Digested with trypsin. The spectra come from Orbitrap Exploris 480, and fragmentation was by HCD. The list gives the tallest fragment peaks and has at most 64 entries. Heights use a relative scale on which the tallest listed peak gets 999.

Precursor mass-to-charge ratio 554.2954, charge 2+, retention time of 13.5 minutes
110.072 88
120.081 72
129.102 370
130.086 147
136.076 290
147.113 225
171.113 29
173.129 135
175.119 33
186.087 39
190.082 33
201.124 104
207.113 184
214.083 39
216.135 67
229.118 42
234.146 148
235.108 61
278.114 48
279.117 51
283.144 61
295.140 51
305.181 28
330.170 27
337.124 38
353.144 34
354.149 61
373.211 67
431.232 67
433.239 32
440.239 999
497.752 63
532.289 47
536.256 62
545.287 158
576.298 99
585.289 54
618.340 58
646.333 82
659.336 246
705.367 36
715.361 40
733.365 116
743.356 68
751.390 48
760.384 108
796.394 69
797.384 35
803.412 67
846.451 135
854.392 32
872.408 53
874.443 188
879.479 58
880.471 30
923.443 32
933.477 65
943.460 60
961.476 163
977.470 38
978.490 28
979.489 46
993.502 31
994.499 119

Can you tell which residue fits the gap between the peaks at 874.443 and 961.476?
Subtraction gives 87.033, which matches the residue mass of serine (S) (87.032).

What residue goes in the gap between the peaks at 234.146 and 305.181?
The gap comes to 71.035. The residue that fits is alanine (A), residue mass 71.037.

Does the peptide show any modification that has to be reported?
No, there is none to report.

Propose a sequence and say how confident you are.
IDFRPSSASK [high, 99%]

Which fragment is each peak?
F immonium 120.081
y1-H2O 129.102
y1-NH3 130.086
y1 147.113
a2 201.124
y2-H2O 216.135
b2 229.118
y2 234.146
y3 305.181
y8-H2O++ 431.232
y8++ 440.239
y9++ 497.752
b4 532.289
precursor-H2O++ 545.287
y6 576.298
b7 803.412
a8 846.451
b8 874.443
a9 933.477
b9-H2O 943.460
b9 961.476
y9-NH3 977.470
y9 994.499
Further peaks fit a co-eluting peptide: SFEGTPDPEK (2+), giving b2 235.108, y3 373.211, y5 585.289, y7 743.356, y8 872.408